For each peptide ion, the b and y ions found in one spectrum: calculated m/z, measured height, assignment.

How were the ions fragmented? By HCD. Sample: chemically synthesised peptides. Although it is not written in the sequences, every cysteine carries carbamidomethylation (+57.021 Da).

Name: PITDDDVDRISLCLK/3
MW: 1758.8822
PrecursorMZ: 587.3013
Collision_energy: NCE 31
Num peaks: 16
147.11 6 y(1)
211.14 11 b(2)
260.20 3 y(2)
312.19 2 b(3)
420.23 3 y(3)
445.27 2 y(7) 2+
533.31 1 y(4)
552.32 7 y(9) 2+
609.83 5 y(10) 2+
614.30 1 b(11) 2+
620.34 2 y(5)
667.34 10 y(11) 2+
724.86 10 y(12) 2+
775.38 100 y(13) 2+
831.92 28 y(14) 2+
889.53 1 y(7)

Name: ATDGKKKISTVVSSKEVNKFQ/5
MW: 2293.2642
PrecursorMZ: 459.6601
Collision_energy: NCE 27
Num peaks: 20
147.08 19 y(1)
173.09 6 b(2)
294.14 8 y(2)
344.20 2 b(10) 3+
377.22 3 b(11) 3+
389.21 5 y(10) 3+
422.24 4 y(3)
446.75 12 y(7) 2+
490.26 13 y(8) 2+
515.80 28 b(10) 2+
533.78 100 y(9) 2+
536.28 8 y(4)
565.33 77 b(11) 2+
583.31 54 y(10) 2+
601.33 2 b(6)
614.87 3 b(12) 2+
632.85 3 y(11) 2+
635.35 8 y(5)
764.39 9 y(6)
892.49 2 y(7)

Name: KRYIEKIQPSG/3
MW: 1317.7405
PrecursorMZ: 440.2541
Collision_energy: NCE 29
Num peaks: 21
163.07 38 y(2)
260.12 100 y(3)
281.18 5 b(4) 2+
285.20 3 b(2)
345.70 7 b(5) 2+
388.18 3 y(4)
409.75 16 b(6) 2+
436.25 2 y(8) 2+
448.27 2 b(3)
466.29 24 b(7) 2+
530.32 77 b(8) 2+
561.35 7 b(4)
578.85 19 b(9) 2+
595.83 5 y(10) 2+
622.36 13 b(10) 2+
629.36 7 y(6)
690.39 18 b(5)
758.40 5 y(7)
818.49 8 b(6)
931.57 4 b(7)
1059.63 2 b(8)

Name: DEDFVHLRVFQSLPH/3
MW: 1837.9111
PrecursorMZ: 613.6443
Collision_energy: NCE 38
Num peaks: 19
156.08 70 y(1)
245.08 39 b(2)
253.13 100 y(2)
360.10 40 b(3)
366.21 2 y(3)
453.25 1 y(4)
492.27 2 y(8) 2+
506.75 5 b(8) 2+
507.17 4 b(4)
548.82 4 y(9) 2+
556.28 2 b(9) 2+
617.35 5 y(10) 2+
629.81 2 b(10) 2+
666.88 2 y(11) 2+
693.84 3 b(11) 2+
728.37 3 y(6)
737.36 2 b(12) 2+
743.30 1 b(6)
1096.63 2 y(9)

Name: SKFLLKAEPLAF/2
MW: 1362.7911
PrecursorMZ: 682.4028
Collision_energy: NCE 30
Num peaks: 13
166.09 100 y(1)
216.13 78 b(2)
237.12 75 y(2)
363.20 21 b(3)
447.26 38 y(4)
507.80 20 b(9) 2+
589.37 22 b(5)
599.86 36 b(11) 2+
775.43 18 y(7)
917.55 41 b(8)
1127.68 36 b(10)
1148.67 38 y(10)
1198.72 22 b(11)